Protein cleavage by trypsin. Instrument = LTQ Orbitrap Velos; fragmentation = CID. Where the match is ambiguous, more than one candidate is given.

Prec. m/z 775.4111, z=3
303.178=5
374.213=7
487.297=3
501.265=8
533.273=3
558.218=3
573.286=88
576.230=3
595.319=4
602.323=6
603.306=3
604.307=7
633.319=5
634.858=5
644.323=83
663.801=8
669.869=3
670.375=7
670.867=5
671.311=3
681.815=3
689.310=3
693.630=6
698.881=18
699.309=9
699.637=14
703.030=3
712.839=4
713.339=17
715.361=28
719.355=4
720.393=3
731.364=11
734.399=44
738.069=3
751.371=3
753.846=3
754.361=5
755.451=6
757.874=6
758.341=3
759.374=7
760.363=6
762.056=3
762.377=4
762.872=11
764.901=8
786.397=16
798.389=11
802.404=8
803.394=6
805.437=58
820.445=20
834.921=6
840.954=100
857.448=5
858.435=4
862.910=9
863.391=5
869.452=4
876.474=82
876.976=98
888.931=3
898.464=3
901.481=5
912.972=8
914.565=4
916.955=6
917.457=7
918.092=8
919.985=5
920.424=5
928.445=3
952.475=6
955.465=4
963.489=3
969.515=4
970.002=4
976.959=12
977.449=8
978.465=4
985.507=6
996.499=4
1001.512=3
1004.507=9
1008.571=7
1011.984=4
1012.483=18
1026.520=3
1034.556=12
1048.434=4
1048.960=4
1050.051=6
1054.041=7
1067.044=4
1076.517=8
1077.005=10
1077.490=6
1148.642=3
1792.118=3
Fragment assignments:
533.273 → b6
573.286 → y5
604.307 → b7
644.323 → y6
715.361 → y7
786.397 → y8
Plausible peptides:
  FGVSAAAPVAVVAAGAGAAAAAPAEEK (90%)
Error: -2.5 ppm
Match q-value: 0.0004
Residues the ladder does not order: F1-A6, P8-A19, P23-K27